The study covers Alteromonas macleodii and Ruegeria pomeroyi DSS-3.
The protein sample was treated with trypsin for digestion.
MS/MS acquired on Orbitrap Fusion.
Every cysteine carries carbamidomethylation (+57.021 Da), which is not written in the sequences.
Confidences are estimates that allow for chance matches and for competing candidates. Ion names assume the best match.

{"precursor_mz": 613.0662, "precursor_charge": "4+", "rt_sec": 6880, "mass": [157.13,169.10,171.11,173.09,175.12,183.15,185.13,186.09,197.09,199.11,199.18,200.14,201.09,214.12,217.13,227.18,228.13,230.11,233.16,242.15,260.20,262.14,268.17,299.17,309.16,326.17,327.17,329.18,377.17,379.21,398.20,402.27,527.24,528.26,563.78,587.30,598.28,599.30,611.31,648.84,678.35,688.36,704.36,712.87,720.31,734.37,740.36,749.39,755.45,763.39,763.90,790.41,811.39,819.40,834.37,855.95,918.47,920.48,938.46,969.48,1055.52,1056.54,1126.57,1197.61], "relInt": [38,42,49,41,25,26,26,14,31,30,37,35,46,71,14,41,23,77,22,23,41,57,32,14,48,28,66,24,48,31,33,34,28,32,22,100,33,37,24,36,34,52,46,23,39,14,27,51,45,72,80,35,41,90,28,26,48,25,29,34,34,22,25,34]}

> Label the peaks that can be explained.
819.40 y8, 763.90 y15++ isotope, 763.39 y15++, 214.12 b2, 327.17 int PTQ, 688.36 y7, 918.47 y9, 309.16 int PTQ-H2O, 704.36 y14-NH3++, 260.20 y2, 811.39 b8, 648.84 y13++, 402.27 y4, 1055.52 y10, 1197.61 y12, 598.28 int PTQAEA, 398.20 int PTQA, 528.26 y10++, 379.21 int VAAH, 197.09 b2-NH3, 527.24 int PTQAE, 740.36 b7, 1126.57 y11, 611.31 b6, 329.18 int TQV, 242.15 int VAA, 712.87 y14++, 563.78 y11++, 299.17 int QVA

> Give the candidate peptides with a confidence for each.
VNPTQAEALTQVAAHVMGNDAAIK
Assignment confidence: very strong
Alternatives: none close